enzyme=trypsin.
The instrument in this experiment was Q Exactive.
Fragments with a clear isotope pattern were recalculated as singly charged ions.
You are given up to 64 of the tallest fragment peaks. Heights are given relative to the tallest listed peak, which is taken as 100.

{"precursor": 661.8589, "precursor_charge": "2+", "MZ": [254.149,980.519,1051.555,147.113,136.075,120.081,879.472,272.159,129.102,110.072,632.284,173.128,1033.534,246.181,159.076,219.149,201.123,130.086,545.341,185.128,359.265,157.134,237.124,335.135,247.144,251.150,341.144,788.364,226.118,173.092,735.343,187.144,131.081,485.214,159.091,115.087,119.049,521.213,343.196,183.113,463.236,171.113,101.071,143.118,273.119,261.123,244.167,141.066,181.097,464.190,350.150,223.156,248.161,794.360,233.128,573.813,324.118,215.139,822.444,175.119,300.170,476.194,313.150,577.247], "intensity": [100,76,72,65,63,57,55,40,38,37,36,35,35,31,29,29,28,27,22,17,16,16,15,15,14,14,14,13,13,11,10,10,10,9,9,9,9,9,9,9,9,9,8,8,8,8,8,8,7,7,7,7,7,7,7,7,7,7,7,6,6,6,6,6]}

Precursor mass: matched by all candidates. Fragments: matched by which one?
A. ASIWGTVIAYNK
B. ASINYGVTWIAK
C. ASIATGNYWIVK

C. Matched b and y ion counts: 4 for A, 4 for B and 11 for C.

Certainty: confident
Ion assignments: 254.149 b3-H2O | 980.519 y8 | 1051.555 y9 | 147.113 y1 | 136.075 Imm-Y | 879.472 y7 | 272.159 b3 | 129.102 y1-H2O | 173.128 int(SI-CO) | 246.181 y2 | 159.076 b2 | 201.123 int(SI) | 130.086 y1-NH3 | 545.341 y4 | 185.128 int(IA) | 359.265 y3 | 157.134 int(IA-CO) | 335.135 int(GNY) | 173.092 int(AT) | 131.081 a2 | 159.091 Imm-W | 521.213 int(GNYW) | 343.196 b4 | 183.113 int(SI-H2O) | 463.236 int(YWI) | 273.119 int(TGN) | 244.167 a3 | 141.066 b2-H2O | 464.190 int(NYW) | 350.150 int(YW) | 573.813 y10-H2O++ | 822.444 y6 | 300.170 int(WI)